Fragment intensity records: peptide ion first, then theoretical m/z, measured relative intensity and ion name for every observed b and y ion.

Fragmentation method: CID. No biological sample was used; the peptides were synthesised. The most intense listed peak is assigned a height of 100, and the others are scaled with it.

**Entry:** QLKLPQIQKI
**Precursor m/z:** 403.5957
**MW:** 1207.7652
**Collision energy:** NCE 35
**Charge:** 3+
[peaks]
501.340, 100 <y4>;
388.255, 67 <y3>;
539.343, 50 <b9^2>;
290.694, 33 <b5^2>;
484.319, 33 <y8^2>;
363.729, 17 <y6^2>
END

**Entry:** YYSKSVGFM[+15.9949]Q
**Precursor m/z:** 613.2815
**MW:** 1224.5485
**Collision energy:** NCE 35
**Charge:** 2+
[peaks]
899.429, 100 <y8>;
498.202, 49 <y4>;
728.361, 48 <b6>;
932.451, 31 <b8>;
327.134, 28 <b2>;
1079.487, 28 <b9>;
294.112, 26 <y2>;
597.270, 17 <y5>;
441.180, 15 <y3>;
684.302, 11 <y6>;
785.383, 11 <b7>;
812.397, 11 <y7>;
414.166, 10 <b3>;
531.750, 9 <y9^2>;
542.261, 8 <b4>;
540.247, 7 <b9^2>;
629.293, 7 <b5>;
1062.492, 6 <y9>;
450.218, 3 <y8^2>;
466.729, 3 <b8^2>;
315.150, 2 <b5^2>;
393.195, 1 <b7^2>;
406.702, 1 <y7^2>
END

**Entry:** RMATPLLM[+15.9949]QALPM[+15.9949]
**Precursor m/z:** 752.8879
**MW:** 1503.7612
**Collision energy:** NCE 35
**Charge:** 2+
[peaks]
1242.670, 100 <b11>;
263.106, 32 <y2>;
1045.542, 10 <y9>;
460.234, 9 <b4>;
670.370, 9 <b6>;
621.839, 8 <b11^2>;
1129.586, 8 <b10>;
565.296, 7 <b10^2>;
783.455, 6 <b7>;
722.321, 5 <y6>;
376.190, 4 <y3>;
930.490, 4 <b8>;
575.286, 3 <y5>;
835.405, 2 <y7>;
1058.549, 2 <b9>;
1146.590, 2 <y10>;
359.186, 1 <b3>;
557.286, 1 <b5>
END

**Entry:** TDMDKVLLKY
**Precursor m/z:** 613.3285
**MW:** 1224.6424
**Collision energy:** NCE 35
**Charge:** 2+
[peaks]
916.481, 100 <b8>;
505.291, 60 <y8^2>;
522.792, 34 <b9^2>;
803.397, 30 <b7>;
591.244, 25 <b5>;
310.176, 24 <y2>;
763.508, 16 <y6>;
690.313, 15 <b6>;
536.344, 13 <y4>;
1009.575, 13 <y8>;
423.260, 12 <y3>;
562.805, 12 <y9^2>;
878.535, 12 <y7>;
1044.576, 11 <b9>;
463.149, 10 <b4>;
217.082, 9 <b2>;
635.413, 8 <y5>;
182.081, 6 <y1>;
439.771, 3 <y7^2>;
348.122, 2 <b3>;
458.744, 1 <b8^2>
END

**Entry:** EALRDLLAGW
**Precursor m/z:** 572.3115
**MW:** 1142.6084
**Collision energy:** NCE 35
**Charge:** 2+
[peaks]
262.119, 100 <y2>;
882.504, 92 <b8>;
811.467, 76 <b7>;
205.097, 62 <y1>;
333.156, 58 <y3>;
939.526, 54 <b9>;
446.240, 22 <y4>;
698.383, 18 <b6>;
470.272, 13 <b4>;
943.536, 7 <y8>;
441.756, 6 <b8^2>;
507.790, 6 <y9^2>;
674.351, 4 <y6>;
830.452, 4 <y7>;
472.272, 3 <y8^2>;
559.324, 3 <y5>;
585.299, 3 <b5>;
201.087, 2 <b2>;
406.237, 2 <b7^2>
END

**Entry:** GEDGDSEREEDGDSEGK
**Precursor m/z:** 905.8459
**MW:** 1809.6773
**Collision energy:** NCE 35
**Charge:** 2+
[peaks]
755.300, 100 <y14^2>;
1219.435, 88 <b11>;
592.257, 63 <y6>;
669.276, 59 <y12^2>;
1391.483, 47 <b13>;
812.814, 43 <y15^2>;
420.209, 36 <y4>;
1607.558, 23 <b15>;
1104.408, 18 <b10>;
707.284, 15 <y7>;
1121.471, 10 <y10>;
975.365, 8 <b9>;
1337.545, 8 <y12>;
804.282, 6 <b15^2>;
1664.579, 6 <b16>;
836.327, 5 <y8>;
846.322, 5 <b8>;
1478.515, 5 <b14>;
965.369, 4 <y9>;
1276.456, 4 <b12>;
474.147, 3 <b5>;
561.179, 3 <b6>;
333.177, 2 <y3>;
535.236, 2 <y5>;
690.221, 2 <b7>;
726.790, 2 <y13^2>;
832.793, 2 <b16^2>;
1250.513, 2 <y11>
END

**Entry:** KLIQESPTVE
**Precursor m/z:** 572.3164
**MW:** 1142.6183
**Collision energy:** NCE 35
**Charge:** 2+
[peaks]
996.572, 100 <b9>;
498.790, 91 <b9^2>;
445.229, 45 <y4>;
532.261, 42 <y5>;
612.372, 38 <b5>;
897.504, 37 <b8>;
699.404, 35 <b6>;
483.329, 25 <b4>;
247.129, 23 <y2>;
355.270, 22 <b3>;
789.362, 17 <y7>;
661.304, 14 <y6>;
242.186, 8 <b2>;
348.177, 5 <y3>;
902.447, 5 <y8>;
398.732, 3 <b7^2>;
449.256, 3 <b8^2>;
796.456, 3 <b7>;
350.205, 2 <b6^2>
END

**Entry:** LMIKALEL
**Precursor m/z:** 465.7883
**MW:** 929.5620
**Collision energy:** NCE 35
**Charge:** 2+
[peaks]
686.445, 100 <y6>;
799.475, 43 <b7>;
245.132, 33 <b2>;
400.241, 22 <b7^2>;
670.432, 17 <b6>;
573.361, 14 <y5>;
817.485, 6 <y7>;
261.145, 5 <y2>;
358.216, 5 <b3>;
409.246, 4 <y7^2>;
445.266, 3 <y4>;
343.726, 2 <y6^2>;
374.229, 2 <y3>;
557.348, 2 <b5>;
132.102, 1 <y1>;
486.311, 1 <b4>
END